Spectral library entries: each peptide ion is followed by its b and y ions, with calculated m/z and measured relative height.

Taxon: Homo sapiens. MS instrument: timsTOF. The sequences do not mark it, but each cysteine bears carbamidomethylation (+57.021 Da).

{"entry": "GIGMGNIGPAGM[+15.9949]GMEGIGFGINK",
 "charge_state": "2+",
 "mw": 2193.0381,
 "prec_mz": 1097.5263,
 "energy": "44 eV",
 "data": [[261.156, 71, "y2"], [359.175, 87, "b4"], [416.196, 88, "b5"], [431.261, 37, "y4"], [530.239, 76, "b6"], [578.330, 46, "y5"], [635.351, 52, "y6"], [643.323, 100, "b7"], [700.345, 62, "b8"], [748.435, 55, "y7"], [805.457, 90, "y8"], [868.435, 27, "b10"], [934.499, 51, "y9"], [1065.540, 45, "y10"], [1072.491, 52, "b12"], [1122.561, 48, "y11"], [1129.513, 71, "b13"], [1269.597, 31, "y12"], [1326.618, 42, "y13"], [1494.708, 21, "y15"], [1551.729, 45, "y16"], [1664.813, 41, "y17"]]}

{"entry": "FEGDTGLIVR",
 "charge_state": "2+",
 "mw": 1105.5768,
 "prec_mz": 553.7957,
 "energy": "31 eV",
 "data": [[274.187, 16, "y2"], [277.118, 25, "b2"], [334.140, 12, "b3"], [387.271, 17, "y3"], [449.167, 15, "b4"], [500.355, 12, "y4"], [550.214, 8, "b5"], [557.377, 20, "y5"], [658.425, 62, "y6"], [773.452, 49, "y7"], [830.473, 100, "y8"], [833.404, 5, "b8"], [959.516, 35, "y9"]]}

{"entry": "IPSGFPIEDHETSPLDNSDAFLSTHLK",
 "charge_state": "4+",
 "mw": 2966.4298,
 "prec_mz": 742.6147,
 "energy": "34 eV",
 "data": [[260.197, 51, "y2"], [298.176, 84, "b3"], [349.713, 81, "y6^2"], [355.198, 31, "b4"], [397.256, 34, "y3"], [423.248, 64, "y7^2"], [458.766, 100, "y8^2"], [498.303, 69, "y4"], [502.266, 29, "b5"], [516.280, 48, "y9^2"], [547.269, 40, "b10^2"], [559.796, 35, "y10^2"], [585.336, 57, "y5"], [599.319, 47, "b6"], [611.791, 84, "b11^2"], [616.817, 44, "y11^2"], [662.314, 48, "b12^2"], [674.331, 70, "y12^2"], [698.420, 59, "y6"], [705.830, 72, "b13^2"], [754.357, 27, "b14^2"], [779.399, 51, "y14^2"], [810.899, 54, "b15^2"], [845.488, 39, "y7"], [868.412, 67, "b16^2"], [873.439, 59, "y16^2"], [916.525, 50, "y8"], [925.434, 62, "b17^2"], [956.472, 45, "b9"], [968.950, 29, "b18^2"], [1026.463, 79, "b19^2"], [1031.552, 28, "y9"], [1061.982, 58, "b20^2"], [1064.003, 62, "y19^2"], [1093.531, 30, "b10"], [1118.584, 47, "y10"], [1128.524, 35, "y20^2"], [1135.516, 50, "b21^2"], [1232.627, 64, "y11"], [1233.593, 39, "y22^2"], [1347.654, 55, "y12"]]}

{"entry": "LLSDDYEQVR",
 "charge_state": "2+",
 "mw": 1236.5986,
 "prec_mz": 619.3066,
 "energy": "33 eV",
 "data": [[227.175, 24, "b2"], [402.246, 17, "y3"], [531.289, 28, "y4"], [694.352, 20, "y5"], [809.379, 48, "y6"], [924.406, 11, "y7"], [1011.438, 100, "y8"], [1124.522, 17, "y9"]]}

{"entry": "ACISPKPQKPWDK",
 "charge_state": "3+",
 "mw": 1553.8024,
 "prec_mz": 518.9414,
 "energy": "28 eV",
 "data": [[432.191, 50, "b4"], [448.219, 17, "y3"], [449.743, 45, "y7^2"], [513.790, 59, "y8^2"], [545.272, 74, "y4"], [562.317, 46, "y9^2"], [605.833, 100, "y10^2"], [657.339, 39, "b6"], [662.375, 36, "y11^2"], [673.367, 23, "y5"], [704.856, 48, "b12^2"], [742.390, 45, "y12^2"], [898.478, 82, "y7"], [1123.626, 48, "y9"]]}

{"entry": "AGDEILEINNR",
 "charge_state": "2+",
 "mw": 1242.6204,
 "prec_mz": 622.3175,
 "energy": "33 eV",
 "data": [[244.093, 22, "b3"], [373.135, 30, "b4"], [403.205, 15, "y3"], [486.219, 16, "b5"], [516.289, 38, "y4"], [599.304, 17, "b6"], [645.331, 56, "y5"], [728.346, 19, "b7"], [758.416, 42, "y6"], [841.430, 16, "b8"], [871.500, 100, "y7"], [955.473, 14, "b9"], [1000.542, 23, "y8"], [1172.591, 10, "y10"]]}

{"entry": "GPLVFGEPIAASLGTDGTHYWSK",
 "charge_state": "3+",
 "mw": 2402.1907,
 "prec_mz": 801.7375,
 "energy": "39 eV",
 "data": [[234.145, 33, "y2"], [268.166, 72, "b3"], [367.234, 51, "b4"], [411.201, 19, "y6^2"], [420.224, 64, "y3"], [439.711, 36, "y7^2"], [497.225, 32, "y8^2"], [514.302, 74, "b5"], [547.749, 26, "y9^2"], [571.324, 8, "b6"], [576.259, 46, "y10^2"], [583.287, 36, "y4"], [632.801, 43, "y11^2"], [676.318, 26, "y12^2"], [700.366, 46, "b7"], [711.836, 41, "y13^2"], [720.346, 39, "y5"], [747.355, 34, "y14^2"], [797.419, 20, "b8"], [803.897, 42, "y15^2"], [821.394, 22, "y6"], [852.423, 100, "y16^2"], [878.416, 29, "y7"], [910.503, 34, "b9"], [916.944, 28, "y17^2"], [945.455, 49, "y18^2"], [981.540, 30, "b10"], [992.494, 25, "b20^2"], [993.442, 21, "y8"], [1018.989, 93, "y19^2"], [1052.578, 19, "b11"], [1068.523, 18, "y20^2"], [1094.490, 24, "y9"], [1125.066, 20, "y21^2"], [1139.609, 11, "b12"], [1151.512, 21, "y10"], [1252.694, 9, "b13"], [1264.596, 21, "y11"], [1309.715, 19, "b14"], [1351.628, 10, "y12"], [1422.665, 28, "y13"], [1493.702, 15, "y14"]]}

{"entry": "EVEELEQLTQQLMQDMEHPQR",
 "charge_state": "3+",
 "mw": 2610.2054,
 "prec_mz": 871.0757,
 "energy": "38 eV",
 "data": [[229.118, 25, "b2"], [303.178, 24, "y2"], [358.161, 15, "b3"], [400.230, 14, "y3"], [456.703, 49, "y7^2"], [487.203, 93, "b4"], [520.733, 26, "y8^2"], [537.289, 22, "y4"], [586.253, 41, "y9^2"], [600.288, 30, "b5"], [642.795, 10, "y10^2"], [706.824, 36, "y11^2"], [729.330, 34, "b6"], [770.853, 51, "y12^2"], [797.372, 9, "y6"], [821.377, 47, "y13^2"], [857.389, 44, "b7"], [877.919, 78, "y14^2"], [912.399, 10, "y7"], [941.949, 81, "y15^2"], [970.473, 20, "b8"], [1006.470, 85, "y16^2"], [1040.458, 13, "y8"], [1063.012, 62, "y17^2"], [1071.521, 17, "b9"], [1127.533, 92, "y18^2"], [1171.498, 23, "y9"], [1192.054, 100, "y19^2"], [1284.582, 7, "y10"], [1412.641, 19, "y11"], [1540.699, 7, "y12"]]}

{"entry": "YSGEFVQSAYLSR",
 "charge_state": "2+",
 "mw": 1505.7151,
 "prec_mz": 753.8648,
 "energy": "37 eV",
 "data": [[251.103, 41, "b2"], [262.151, 100, "y2"], [375.235, 43, "y3"], [437.167, 26, "b4"], [538.298, 37, "y4"], [584.235, 49, "b5"], [609.336, 42, "y5"], [683.304, 82, "b6"], [696.367, 77, "y6"], [811.362, 28, "b7"], [824.426, 30, "y7"], [898.394, 22, "b8"], [923.495, 68, "y8"], [1070.563, 55, "y9"], [1199.605, 30, "y10"], [1256.627, 26, "y11"], [1343.659, 16, "y12"]]}

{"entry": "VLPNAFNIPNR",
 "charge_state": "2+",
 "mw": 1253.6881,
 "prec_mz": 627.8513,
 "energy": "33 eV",
 "data": [[289.162, 64, "y2"], [386.215, 65, "y3"], [495.293, 86, "b5"], [499.299, 76, "y4"], [613.342, 31, "y5"], [756.404, 56, "b7"], [760.410, 59, "y6"], [831.447, 57, "y7"], [869.488, 48, "b8"], [945.490, 94, "y8"], [1042.543, 100, "y9"]]}

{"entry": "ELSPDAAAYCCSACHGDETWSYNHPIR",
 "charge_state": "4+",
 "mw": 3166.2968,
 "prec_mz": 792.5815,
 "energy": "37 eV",
 "data": [[330.166, 51, "b3"], [385.256, 51, "y3"], [443.730, 100, "y7^2"], [587.294, 26, "y9^2"], [684.320, 11, "b7"], [755.357, 28, "b8"], [799.421, 23, "y6"], [886.453, 41, "y7"], [1078.451, 33, "b10"], [1173.580, 45, "y9"], [1206.981, 46, "y19^2"], [1278.018, 31, "y21^2"], [1371.050, 40, "y23^2"]]}